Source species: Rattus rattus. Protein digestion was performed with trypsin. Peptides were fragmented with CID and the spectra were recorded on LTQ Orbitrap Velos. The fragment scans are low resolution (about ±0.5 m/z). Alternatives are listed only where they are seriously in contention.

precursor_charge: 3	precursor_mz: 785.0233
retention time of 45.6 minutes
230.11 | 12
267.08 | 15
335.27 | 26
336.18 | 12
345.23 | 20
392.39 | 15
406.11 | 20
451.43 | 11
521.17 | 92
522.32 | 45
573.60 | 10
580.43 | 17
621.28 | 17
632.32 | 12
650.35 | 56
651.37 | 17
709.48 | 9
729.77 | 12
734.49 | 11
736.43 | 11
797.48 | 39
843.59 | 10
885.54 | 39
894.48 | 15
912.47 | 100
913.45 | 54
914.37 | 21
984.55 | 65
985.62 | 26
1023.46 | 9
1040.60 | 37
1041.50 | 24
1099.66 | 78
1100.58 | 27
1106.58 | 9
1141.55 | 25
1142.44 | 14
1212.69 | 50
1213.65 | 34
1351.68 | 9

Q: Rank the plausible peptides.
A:
  [iTRAQ8plex]-SSTSW[Dioxidation]VDITQDFEDAC[Carbamidomethyl]R: 0.85

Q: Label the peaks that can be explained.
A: y2 = 335.27; b1 = 392.39; a2 = 451.43; y4 or y8^2+ = 521.17; b3 = 580.43; y5-H2O = 632.32; y5 = 650.35; y5 isotope = 651.37; y6 = 797.48; b12-H2O^2+ = 843.59; b5 = 885.54; y7-H2O = 894.48; y7 = 912.47; y7 isotope = 913.45; b6 = 984.55; b6 isotope = 985.62; y8-NH3 = 1023.46; y8 = 1040.60; y8 isotope = 1041.50; b7 = 1099.66; b7 isotope = 1100.58; y9 = 1141.55; y9 isotope = 1142.44; b8 = 1212.69; b8 isotope = 1213.65; y11-H2O = 1351.68

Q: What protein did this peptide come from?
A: N-alpha-acetyltransferase 35, NatC auxiliary subunit (Naa35, Q6DKG0, Rattus norvegicus), residues 25 to 41; the same sequence is also encoded elsewhere (other genes: 1).

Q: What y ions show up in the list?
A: y2, y5, y6, y7, y8 and y9.

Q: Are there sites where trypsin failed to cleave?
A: None were missed.